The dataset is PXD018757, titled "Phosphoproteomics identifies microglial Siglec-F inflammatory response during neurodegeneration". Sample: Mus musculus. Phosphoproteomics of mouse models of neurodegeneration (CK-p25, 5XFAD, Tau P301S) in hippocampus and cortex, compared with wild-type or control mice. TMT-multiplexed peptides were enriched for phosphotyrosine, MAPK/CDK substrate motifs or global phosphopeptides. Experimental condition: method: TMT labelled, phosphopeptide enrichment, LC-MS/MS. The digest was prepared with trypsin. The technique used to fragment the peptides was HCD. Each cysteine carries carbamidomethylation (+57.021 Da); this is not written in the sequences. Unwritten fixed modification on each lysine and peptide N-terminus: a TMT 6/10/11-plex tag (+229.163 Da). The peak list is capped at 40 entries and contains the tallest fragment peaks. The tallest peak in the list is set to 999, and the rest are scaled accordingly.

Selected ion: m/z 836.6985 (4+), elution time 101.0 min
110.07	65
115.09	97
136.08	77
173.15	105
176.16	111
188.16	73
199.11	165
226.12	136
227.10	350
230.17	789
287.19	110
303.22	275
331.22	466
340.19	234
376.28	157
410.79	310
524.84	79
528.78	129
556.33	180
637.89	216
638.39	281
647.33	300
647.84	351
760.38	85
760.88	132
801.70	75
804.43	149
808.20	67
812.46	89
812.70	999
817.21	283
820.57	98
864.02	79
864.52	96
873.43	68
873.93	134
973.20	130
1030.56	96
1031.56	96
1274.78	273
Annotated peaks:
y1 +K 376.28
y3 +SK 820.57
y3(2+) 410.79
y5(2+) +LD 524.84
y7 +PE 1274.78
y7(2+) 637.89
y11(2+) 864.02
b1 +T 331.22
b3 +PQ 556.33
b7(2+) 528.78
b10-98(2+) 647.33
b12-98(2+) 760.38
b14-98(2+) 873.43
a1 303.22
internal-PEL 340.19
cleaved tag 230.17
y7(2+)+i 638.39
b10-98(2+)+i 647.84
b12-98(2+)+i 760.88
y11(2+)+i 864.52
b14-98(2+)+i 873.93
Peptide candidates:
* TPQPCSRPAS[+79.9663]PEPELLPELDSKK, probability 90%
Modified residues: phosphorylation on S10 | Formula: C135[13C]12H243N33[15N]3O47PS | Precursor mass error: +4.4 ppm | Matched intensity: 59% | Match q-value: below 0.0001 | Protein: Kinesin-like protein KIF1A (Kif1a, P33173) | Position in protein: 1528-1550 | Protein's organism: Mus musculus | Neutral mass: 3342.765 Da